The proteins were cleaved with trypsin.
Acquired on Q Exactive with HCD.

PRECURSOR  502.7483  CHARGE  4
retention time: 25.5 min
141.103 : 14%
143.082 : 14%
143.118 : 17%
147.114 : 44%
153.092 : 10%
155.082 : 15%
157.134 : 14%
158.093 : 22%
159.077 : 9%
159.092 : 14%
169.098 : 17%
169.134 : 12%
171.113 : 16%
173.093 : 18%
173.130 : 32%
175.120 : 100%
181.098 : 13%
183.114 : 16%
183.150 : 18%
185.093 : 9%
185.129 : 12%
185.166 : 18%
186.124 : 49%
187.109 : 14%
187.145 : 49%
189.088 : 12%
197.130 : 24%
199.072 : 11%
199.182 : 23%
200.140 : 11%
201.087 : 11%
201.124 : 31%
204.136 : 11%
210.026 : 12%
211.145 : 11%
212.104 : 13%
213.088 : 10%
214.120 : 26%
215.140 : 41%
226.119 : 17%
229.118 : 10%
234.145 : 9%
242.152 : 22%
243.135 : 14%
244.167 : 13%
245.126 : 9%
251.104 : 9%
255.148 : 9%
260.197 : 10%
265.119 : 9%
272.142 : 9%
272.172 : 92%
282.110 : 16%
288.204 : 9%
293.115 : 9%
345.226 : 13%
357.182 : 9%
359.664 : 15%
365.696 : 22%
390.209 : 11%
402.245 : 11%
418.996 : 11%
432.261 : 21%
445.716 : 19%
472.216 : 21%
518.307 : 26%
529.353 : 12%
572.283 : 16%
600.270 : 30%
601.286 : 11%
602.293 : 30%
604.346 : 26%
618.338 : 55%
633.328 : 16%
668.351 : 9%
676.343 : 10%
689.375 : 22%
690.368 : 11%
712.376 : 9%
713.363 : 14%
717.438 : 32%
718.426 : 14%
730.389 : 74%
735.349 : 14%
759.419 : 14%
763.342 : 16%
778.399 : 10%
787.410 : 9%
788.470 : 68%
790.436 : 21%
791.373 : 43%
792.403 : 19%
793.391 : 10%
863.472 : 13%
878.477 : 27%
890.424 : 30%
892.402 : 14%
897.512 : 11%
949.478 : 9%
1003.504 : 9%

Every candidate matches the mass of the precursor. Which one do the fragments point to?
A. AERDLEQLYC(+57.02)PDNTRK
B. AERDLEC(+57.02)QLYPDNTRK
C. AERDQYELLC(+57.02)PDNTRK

Which one? C, AERDQYELLC(+57.02)PDNTRK. b and y ion matches: 10 for A, 8 for B and 12 for C.

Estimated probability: 0.99
Assignments: 147.11 [y1], 518.31 [y4], 633.33 [y5], 730.39 [y6], 365.70 [y6++], 890.42 [y7], 445.72 [y7++], 1003.50 [y8], 201.09 [b2], 472.22 [b4], 600.27 [b5], 763.34 [b6], 712.38 [y6-H2O], 713.36 [y6-NH3], 173.09 [a2], 572.28 [a5], 735.35 [a6]